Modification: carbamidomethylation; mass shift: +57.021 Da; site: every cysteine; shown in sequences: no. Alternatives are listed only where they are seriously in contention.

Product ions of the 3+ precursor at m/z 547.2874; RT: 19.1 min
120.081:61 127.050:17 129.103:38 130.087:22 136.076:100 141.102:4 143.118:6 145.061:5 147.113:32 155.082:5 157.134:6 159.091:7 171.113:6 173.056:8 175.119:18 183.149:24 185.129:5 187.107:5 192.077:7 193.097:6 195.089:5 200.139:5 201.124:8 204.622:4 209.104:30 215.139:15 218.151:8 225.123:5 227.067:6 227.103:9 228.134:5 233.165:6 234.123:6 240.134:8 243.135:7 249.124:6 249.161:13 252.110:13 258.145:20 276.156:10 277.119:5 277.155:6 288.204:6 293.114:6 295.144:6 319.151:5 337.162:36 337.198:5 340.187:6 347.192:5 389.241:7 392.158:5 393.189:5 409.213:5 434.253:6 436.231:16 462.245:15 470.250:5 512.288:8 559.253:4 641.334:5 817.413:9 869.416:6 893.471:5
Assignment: GDPIGGHINNYLLEK 90%
Chemical formula: C73H114N20O23
Monoisotopic mass: 1638.8366 Da
Intensity explained: 38%
Bonds covered: 5 of 14
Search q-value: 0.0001
Protein match: Unconventional myosin-Id (MYO1D, O94832)
Order not shown by the fragments: G1-D2, P3-I8, N9-L12
Fragment assignments: 147.113 y1 | 276.156 y2 | 389.241 y3 | 893.471 y7 | 173.056 b2 | 129.103 y1-H2O | 130.087 y1-NH3 | 258.145 y2-H2O | 145.061 a2 | 228.134 int IGG | 252.110 int GGH | 392.158 int NNY | 462.245 int PIGGH | 136.076 immonium Y

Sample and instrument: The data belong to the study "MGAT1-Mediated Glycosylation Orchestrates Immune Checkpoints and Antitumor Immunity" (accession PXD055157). Sample source (organism): Homo sapiens. Sample details: strain: MDA-MB-468; material: cell lysate; extract: anti-Flag immunopurification, on-bead digest. For digestion, trypsin was used. Instrument = Q Exactive Plus; fragmentation = HCD.